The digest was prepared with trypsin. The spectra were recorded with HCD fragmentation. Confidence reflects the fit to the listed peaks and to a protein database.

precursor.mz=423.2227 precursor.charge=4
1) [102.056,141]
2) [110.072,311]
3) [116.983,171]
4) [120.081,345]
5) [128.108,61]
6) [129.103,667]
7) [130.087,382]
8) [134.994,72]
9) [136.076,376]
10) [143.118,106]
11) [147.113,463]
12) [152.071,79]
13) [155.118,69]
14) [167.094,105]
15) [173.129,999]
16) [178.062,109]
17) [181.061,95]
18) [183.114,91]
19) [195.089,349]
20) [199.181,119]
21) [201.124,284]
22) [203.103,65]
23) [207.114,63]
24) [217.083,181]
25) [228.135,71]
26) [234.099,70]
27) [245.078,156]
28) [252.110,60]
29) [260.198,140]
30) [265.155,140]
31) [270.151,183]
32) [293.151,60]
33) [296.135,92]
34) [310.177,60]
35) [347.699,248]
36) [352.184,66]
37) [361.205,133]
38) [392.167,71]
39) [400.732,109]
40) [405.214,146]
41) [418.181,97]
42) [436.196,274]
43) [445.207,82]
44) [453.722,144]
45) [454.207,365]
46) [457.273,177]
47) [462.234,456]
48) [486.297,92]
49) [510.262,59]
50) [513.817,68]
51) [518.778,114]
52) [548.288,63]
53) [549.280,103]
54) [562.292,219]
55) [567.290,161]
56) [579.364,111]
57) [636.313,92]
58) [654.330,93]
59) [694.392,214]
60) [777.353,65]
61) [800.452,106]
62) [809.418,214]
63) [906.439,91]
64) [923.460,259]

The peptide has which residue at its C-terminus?
Lysine, symbol K.

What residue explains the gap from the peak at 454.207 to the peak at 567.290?
It works out to 113.083, which fits leucine or isoleucine (L/I) (residue mass 113.084).

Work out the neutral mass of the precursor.
A neutral mass of 1688.862 Da follows from (m/z − 1.00728) × 4.

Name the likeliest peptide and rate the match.
  GHTTGLSLNN[Deamidated]DRLYK: 99%

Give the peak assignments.
173.13: int. LS-CO | 129.10: y1-H2O | 147.11: y1 | 462.23: y7++ | 130.09: y1-NH3 | 136.08: imm. Y | 454.21: b5 | 195.09: b2 | 110.07: imm. H | 201.12: int. LS | 436.20: b5-H2O | 923.46: y7 | 347.70: y5++ | 562.29: y9++ | 694.39: y5 | 809.42: y6 | 567.29: b6 | 405.21: y6++ | 453.72: y7-NH3++ | 518.78: y8++ | 579.36: y4 | 167.09: a2 | 549.28: b6-H2O | 636.31: b7-H2O | 296.14: b3 | 183.11: int. LS-H2O | 906.44: y7-NH3 | 228.14: int. LN | 203.10: int. TT | 548.29: int. DRLY | 310.18: y2 | 293.15: y2-NH3 | 510.26: y8-NH3++

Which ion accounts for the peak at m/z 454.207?
At m/z 454.207: b5, corresponding to the first 5 residues (GHTTG), charge 1+.

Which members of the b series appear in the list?
b2, b3, b5 and b6.